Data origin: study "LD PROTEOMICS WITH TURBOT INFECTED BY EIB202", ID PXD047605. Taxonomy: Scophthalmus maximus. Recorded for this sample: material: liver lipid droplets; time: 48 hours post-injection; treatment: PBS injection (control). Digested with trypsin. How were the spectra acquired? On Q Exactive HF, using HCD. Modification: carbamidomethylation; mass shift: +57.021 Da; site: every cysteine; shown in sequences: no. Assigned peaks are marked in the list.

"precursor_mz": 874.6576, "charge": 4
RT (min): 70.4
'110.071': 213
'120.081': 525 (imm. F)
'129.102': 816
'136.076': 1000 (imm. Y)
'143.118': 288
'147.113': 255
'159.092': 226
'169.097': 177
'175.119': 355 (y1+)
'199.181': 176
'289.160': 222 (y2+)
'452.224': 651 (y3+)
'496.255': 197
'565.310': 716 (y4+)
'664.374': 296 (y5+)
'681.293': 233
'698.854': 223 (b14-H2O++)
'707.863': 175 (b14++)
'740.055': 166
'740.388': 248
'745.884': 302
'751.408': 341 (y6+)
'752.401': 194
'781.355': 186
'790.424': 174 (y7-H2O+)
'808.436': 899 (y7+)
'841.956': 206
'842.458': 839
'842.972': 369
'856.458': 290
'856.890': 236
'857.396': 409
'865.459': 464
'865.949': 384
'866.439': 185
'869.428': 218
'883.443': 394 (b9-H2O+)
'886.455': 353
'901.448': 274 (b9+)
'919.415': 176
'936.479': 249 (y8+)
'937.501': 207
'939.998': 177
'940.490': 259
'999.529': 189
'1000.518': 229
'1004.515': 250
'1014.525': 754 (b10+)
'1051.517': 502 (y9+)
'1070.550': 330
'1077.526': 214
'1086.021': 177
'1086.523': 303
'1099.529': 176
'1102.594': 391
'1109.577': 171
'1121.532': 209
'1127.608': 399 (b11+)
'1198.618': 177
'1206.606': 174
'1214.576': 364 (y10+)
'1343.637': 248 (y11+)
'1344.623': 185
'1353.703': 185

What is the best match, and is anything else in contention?
KPPTFGDASIIASEMINCGYEYDQGSVIYNR
Posterior probability: 99%

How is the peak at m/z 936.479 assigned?
The ion observed at m/z 936.479 is y8+. It represents the last 8 residues (QGSVIYNR), charge 1+.